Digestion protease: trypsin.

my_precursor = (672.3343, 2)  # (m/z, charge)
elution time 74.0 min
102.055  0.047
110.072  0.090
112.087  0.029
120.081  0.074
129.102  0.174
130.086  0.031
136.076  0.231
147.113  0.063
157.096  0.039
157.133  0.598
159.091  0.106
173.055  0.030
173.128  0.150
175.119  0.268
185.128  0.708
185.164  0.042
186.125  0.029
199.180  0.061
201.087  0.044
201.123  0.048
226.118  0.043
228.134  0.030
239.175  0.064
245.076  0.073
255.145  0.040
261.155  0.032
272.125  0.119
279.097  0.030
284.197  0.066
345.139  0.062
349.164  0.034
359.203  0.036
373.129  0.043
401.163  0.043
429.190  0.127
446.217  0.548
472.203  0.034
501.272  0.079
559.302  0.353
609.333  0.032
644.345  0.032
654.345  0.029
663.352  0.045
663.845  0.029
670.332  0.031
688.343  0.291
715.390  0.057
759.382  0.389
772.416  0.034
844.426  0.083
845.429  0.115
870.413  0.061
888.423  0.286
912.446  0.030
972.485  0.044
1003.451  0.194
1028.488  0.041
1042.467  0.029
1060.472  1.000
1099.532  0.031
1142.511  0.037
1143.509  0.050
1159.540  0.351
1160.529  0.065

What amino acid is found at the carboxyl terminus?
Arginine (R).

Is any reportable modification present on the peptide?
Yes, the peptide bears propionamide on C11.

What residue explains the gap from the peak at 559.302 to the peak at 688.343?
The difference is 129.041, which corresponds to glutamate (E), residue mass 129.043.

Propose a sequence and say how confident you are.
ALVGDEAELPC[Propionamide]R
P(correct): 90%
Other contenders: nothing close

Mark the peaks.
102.055 immonium E | 112.087 immonium R-NH3 | 129.102 internal-VG-CO | 157.096 internal-VG | 157.133 a2 | 173.055 internal-GD | 175.119 y1 | 185.128 b2 | 201.087 internal-EA | 245.076 internal-DE | 272.125 internal-VGD | 284.197 b3 | 349.164 y2 | 401.163 internal-VGDE | 429.190 y3-NH3 | 446.217 y3 | 559.302 y4 | 670.332 y5-H2O | 688.343 y5 | 759.382 y6 | 870.413 y7-H2O | 888.423 y7 | 1003.451 y8 | 1042.467 y9-H2O | 1060.472 y9 | 1142.511 y10-NH3 | 1143.509 y10-NH3 13C | 1159.540 y10

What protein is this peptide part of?
Myelin-oligodendrocyte glycoprotein (Mog, Q61885), residues 42 to 53.

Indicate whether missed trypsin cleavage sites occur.
Missed sites: 0.

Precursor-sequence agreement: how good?
Theoretical m/z = 672.3348, thus error = -0.8 ppm.

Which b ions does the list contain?
b2 and b3.